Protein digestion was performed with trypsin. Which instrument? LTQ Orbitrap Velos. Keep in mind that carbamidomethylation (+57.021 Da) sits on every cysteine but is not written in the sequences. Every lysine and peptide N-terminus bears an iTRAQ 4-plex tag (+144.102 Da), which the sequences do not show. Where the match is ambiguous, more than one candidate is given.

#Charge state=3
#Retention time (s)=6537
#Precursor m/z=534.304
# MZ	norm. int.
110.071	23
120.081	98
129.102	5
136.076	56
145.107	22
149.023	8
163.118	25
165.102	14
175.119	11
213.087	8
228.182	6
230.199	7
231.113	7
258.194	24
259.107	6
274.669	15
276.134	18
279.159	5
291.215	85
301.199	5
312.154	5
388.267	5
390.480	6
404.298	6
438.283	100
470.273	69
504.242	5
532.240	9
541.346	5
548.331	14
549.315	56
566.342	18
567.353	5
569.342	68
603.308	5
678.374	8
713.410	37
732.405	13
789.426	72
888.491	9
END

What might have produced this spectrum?
LPDVYGVFQFK
Certainty: very high, 99%
Next best: n/a

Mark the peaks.
438.283: y2 | 120.081: imm. F | 291.215: y1 | 789.426: b6 | 470.273: b3 | 569.342: b4 | 549.315: y3-NH3 | 136.076: imm. Y | 713.410: y4 | 258.194: b1 | 145.107: tag ion | 276.134: internal FQ | 566.342: y3 | 548.331: y3-H2O | 732.405: b5 | 888.491: b7 | 532.240: internal PDVYG | 213.087: internal PD | 230.199: a1 | 541.346: a4 | 312.154: internal PDV | 567.353: y3 iso1

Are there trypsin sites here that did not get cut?
No missed sites.